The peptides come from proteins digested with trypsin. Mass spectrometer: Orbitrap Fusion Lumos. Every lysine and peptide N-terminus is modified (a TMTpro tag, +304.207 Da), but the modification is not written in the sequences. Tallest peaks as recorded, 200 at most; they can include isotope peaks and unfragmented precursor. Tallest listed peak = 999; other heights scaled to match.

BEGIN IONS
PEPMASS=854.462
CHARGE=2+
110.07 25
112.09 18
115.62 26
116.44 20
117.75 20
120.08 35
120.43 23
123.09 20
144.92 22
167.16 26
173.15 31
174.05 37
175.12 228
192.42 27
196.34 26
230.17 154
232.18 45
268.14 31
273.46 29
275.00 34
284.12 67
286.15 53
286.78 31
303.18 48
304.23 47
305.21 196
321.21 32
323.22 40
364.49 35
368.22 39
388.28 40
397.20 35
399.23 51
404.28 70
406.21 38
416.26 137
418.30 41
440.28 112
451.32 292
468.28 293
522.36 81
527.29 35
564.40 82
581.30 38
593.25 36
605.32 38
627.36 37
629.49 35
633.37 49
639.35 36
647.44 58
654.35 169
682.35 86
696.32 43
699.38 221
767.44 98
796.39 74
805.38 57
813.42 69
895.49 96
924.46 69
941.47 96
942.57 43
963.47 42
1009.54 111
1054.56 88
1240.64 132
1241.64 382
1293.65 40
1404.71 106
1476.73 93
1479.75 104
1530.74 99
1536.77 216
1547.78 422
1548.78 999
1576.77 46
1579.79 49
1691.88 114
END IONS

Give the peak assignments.
  175.12 y(1)
  303.18 y(2)
  416.26 y(3)
  699.38 y(6)
  813.42 y(7)
  941.47 y(8)
  1054.56 y(9)
  1240.64 y(10)
  468.28 b(1)
  654.35 b(2)
  767.44 b(3)
  895.49 b(4)
  1009.54 b(5)
  286.15 y(2)-NH3
  399.23 y(3)-NH3
  527.29 y(4)-H2O
  682.35 y(6)-NH3
  796.39 y(7)-NH3
  924.46 y(8)-NH3
  440.28 a(1)
  284.12 internal PGE
  112.09 immonium R-NH3
  305.21 whole tag

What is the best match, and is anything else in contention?
YWLQNPGELQR
Conf.: very high

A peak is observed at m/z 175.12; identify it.
m/z 175.12, ion y(1), the last residue (R), charge 1+.

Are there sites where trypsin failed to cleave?
None.

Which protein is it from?
N-acyl-aromatic-L-amino acid amidohydrolase (carboxylate-forming) (Acy3, Q91XE4), residues 33 to 43.